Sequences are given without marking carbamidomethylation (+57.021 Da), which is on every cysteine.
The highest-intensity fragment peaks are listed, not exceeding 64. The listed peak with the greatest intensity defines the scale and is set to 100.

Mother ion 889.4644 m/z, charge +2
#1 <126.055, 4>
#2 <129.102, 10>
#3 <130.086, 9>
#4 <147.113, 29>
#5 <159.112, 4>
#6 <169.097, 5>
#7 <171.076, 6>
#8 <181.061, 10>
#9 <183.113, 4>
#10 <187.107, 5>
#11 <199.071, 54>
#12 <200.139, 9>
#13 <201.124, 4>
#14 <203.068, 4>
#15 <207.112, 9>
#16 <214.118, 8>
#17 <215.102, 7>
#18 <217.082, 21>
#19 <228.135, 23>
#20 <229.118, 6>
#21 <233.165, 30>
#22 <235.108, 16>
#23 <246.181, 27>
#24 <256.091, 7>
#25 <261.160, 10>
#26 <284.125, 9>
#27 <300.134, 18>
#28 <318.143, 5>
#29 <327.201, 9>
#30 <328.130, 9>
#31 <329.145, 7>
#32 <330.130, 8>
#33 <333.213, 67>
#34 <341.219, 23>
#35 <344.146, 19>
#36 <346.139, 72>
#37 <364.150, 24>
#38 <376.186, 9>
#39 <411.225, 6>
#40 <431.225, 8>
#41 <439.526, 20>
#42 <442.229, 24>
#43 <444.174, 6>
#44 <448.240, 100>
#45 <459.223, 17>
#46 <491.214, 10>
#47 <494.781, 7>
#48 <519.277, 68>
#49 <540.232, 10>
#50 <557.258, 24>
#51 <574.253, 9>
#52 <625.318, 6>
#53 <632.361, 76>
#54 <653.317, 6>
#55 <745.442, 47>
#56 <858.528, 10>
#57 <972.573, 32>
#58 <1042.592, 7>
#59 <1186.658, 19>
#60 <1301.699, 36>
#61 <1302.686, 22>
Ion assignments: 129.10 -> y(1)-18, 130.09 -> y(1)-17, 147.11 -> y(1), 159.11 -> internal SV-28, 169.10 -> internal SV-18, 187.11 -> internal SV, 199.07 -> b(2)-18, 200.14 -> internal NL-28, 201.12 -> internal LD-28, 203.07 -> internal N(deam)S, 207.11 -> internal SF-28, 214.12 -> internal VN, 215.10 -> internal DV, 217.08 -> b(2), 228.14 -> internal NL, 229.12 -> internal LD, 233.17 -> internal FL-28, 235.11 -> internal SF, 246.18 -> y(2), 261.16 -> internal FL, 327.20 -> internal VNL, 329.15 -> internal DVN, 330.13 -> internal DDV, 333.21 -> y(3), 341.22 -> internal NLI, 344.15 -> internal LDD, 346.14 -> b(3)-18, 364.15 -> b(3), 376.19 -> internal FLD, 442.23 -> internal DVNL, 444.17 -> internal DDVN, 448.24 -> y(4), 459.22 -> b(4)-18, 491.21 -> internal FLDD, 519.28 -> y(5), 574.25 -> b(5)-18, 632.36 -> y(6), 745.44 -> y(7), 858.53 -> y(8), 972.57 -> y(9), 1186.66 -> y(11), 1301.70 -> y(12)
Best candidate: ESFLDDVNLILAN(deam)SVK [almost certain, 99%]
Calculated monoisotopic mass: 1776.9145 Da; Bond coverage: 13 of 15; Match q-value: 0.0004; Order not shown by the fragments: E1-S2, D6-V7

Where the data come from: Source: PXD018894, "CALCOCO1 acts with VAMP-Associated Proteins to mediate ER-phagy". This one is from Homo sapiens. Enzyme: trypsin. Mass spectrometer Q Exactive, fragmentation HCD.